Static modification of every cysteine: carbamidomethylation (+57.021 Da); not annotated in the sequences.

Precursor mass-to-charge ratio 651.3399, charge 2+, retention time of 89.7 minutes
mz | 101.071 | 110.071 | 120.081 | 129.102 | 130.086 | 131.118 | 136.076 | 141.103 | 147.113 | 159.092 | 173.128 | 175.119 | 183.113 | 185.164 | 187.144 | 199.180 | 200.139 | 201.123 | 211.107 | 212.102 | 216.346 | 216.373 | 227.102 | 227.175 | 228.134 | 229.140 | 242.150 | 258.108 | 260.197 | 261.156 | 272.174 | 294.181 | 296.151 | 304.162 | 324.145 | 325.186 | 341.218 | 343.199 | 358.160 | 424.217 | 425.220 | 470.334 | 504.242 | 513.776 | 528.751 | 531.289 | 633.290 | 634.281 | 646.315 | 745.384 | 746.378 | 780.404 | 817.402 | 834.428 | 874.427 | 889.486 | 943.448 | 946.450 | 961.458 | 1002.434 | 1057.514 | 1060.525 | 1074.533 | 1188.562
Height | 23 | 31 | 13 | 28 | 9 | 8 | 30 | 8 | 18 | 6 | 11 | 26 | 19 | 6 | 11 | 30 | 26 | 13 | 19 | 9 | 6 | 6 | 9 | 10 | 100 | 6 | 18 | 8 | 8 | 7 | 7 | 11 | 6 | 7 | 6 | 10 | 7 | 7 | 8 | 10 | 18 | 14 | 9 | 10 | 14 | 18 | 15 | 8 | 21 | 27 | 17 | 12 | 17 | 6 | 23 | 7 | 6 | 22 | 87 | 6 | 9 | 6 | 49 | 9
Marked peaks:
  175.12 y1 +R
  531.29 y4 +EQV
  646.32 y5 +D
  745.38 y6 +V
  874.43 y7 +E
  961.46 y8 +S
  1074.53 y9 +I
  228.13 b2 +LN
  341.22 b3 +I
  943.45 y8-H2O
  1057.51 y9-NH3
  211.11 b2-NH3
  200.14 a2
  173.13 internal IS-CO
  183.11 internal IS-H2O
  201.12 internal IS
  258.11 internal EQ
  101.07 Q immonium
Best candidate: LNISEVDEQVR [secure]
PTMs: none; Formula: C54H92N16O21; Calculated monoisotopic mass: 1300.6623 Da; Explained intensity: 48%; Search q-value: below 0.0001; Taxon: Homo sapiens; Observed mass: 1300.665 Da; Residues whose order the peaks leave open: L1-N2, E8-V10

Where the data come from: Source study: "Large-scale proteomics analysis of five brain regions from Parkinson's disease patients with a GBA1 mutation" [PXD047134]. Origin (species): Homo sapiens. The sample: material: brain tissue; clinical group: idiopathic Parkinson's disease. Digestion was done with trypsin. Mass spectrometer: Q Exactive HF. Fragmentation method: HCD.